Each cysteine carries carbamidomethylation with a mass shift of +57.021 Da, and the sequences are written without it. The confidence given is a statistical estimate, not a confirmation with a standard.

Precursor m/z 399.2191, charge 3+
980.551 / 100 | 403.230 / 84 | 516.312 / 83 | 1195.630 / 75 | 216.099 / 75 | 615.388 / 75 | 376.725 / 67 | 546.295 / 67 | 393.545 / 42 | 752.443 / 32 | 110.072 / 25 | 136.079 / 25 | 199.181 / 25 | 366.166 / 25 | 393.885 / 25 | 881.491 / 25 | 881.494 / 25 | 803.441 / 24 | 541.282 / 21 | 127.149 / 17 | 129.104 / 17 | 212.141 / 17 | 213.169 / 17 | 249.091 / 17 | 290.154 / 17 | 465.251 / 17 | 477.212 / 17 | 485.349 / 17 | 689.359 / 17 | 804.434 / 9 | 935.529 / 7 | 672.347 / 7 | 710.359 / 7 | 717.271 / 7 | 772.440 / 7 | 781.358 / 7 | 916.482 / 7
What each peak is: 110.072 [Imm-H] | 216.099 [b2] | 376.725 [y6(2+)] | 393.545 [precursor-NH3(3+)] | 403.230 [y3] | 516.312 [y4] | 546.295 [y9-NH3(2+)] | 615.388 [y5] | 752.443 [y6] | 881.491 [y7] | 980.551 [y8]
First choice: SQVEHVLIDR - near certain, 99%
Precursor error: -0.2 ppm; Share of listed intensity explained: 59%; Backbone bonds with an ion: 6 of 9; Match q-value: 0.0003; Protein's organism: Cicer arietinum; Precursor neutral mass: 1194.635 Da; Order not shown by the fragments: S1-Q2, I8-R10

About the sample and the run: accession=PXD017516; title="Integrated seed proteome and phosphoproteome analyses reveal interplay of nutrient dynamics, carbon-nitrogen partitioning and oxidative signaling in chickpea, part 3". Organism: Cicer arietinum. The digesting enzyme was trypsin. The spectra were recorded on TripleTOF 6600.